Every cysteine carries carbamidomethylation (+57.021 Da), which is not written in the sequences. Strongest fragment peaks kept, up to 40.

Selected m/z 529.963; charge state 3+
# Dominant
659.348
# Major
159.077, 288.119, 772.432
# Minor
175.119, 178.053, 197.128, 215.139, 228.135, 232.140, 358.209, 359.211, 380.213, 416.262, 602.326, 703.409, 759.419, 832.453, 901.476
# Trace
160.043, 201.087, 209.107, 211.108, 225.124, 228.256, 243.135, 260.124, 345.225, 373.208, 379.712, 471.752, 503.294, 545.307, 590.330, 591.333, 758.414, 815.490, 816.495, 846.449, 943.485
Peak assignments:
175.12  y(1)
416.26  y(3)
545.31  y(4)
602.33  b(6)
358.21  b(7)++
Suggested sequence: ISDKSALSLAGEIQR [long shot, 30%]
Neutral mass: 1586.867 Da

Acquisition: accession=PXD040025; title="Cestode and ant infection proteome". Sample organism: Temnothorax nylanderi. enzyme=trypsin. Instrument: Q Exactive HF; fragmentation: HCD.